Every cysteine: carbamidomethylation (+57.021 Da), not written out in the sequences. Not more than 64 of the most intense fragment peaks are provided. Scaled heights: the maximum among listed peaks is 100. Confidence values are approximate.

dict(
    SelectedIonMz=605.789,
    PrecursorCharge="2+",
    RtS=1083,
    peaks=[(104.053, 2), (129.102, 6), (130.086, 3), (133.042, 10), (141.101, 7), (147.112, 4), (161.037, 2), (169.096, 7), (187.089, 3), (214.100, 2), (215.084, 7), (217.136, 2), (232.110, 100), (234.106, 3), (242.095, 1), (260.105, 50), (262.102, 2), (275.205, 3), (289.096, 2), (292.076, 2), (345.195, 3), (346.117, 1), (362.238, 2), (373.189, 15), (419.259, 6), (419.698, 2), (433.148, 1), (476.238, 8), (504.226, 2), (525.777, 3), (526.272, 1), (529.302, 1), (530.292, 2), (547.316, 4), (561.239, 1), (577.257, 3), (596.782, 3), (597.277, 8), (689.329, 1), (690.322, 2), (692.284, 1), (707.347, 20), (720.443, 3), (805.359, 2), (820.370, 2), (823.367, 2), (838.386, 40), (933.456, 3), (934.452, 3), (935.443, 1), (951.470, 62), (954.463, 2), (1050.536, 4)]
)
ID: CVIMCQGSKK
Estimated confidence: 99%
Alternatives: none in contention
Modified residues: only the fixed ones
Precursor neutral mass: 1209.563 Da
Order not fixed by the main ion series: none
Fragment annotation: {"a2": 232.110, "y8": 951.470, "b2": 260.105, "y7": 838.386, "y6": 707.347, "b3": 373.189, "a1": 133.042, "y8^2+": 476.238, "prec-NH3^2+": 597.277, "y4": 419.259, "y1-H2O": 129.102, "y9": 1050.536, "y1": 147.112, "y5": 547.316, "prec-H2O^2+": 596.782, "a3": 345.195, "y9^2+": 525.777, "y2": 275.205, "y8-NH3": 934.452, "y8-H2O": 933.456, "y1-NH3": 130.086, "y7^2+": 419.698, "int. MC": 292.076, "y3": 362.238, "y5-NH3": 530.292, "int. CQ": 289.096, "imm(M)": 104.053, "y6-NH3": 690.322, "y7-H2O": 820.370, "b4": 504.226, "int. CQGS": 433.148, "y5-H2O": 529.302, "int. CQG": 346.117, "b2-H2O": 242.095}

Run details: Taxonomy: Homo sapiens. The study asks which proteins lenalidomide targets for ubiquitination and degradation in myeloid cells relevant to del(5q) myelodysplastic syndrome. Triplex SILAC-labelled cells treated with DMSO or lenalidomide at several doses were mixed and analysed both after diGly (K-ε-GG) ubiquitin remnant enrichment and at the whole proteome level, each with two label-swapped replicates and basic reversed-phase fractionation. Protease: trypsin. The fragments were produced by HCD.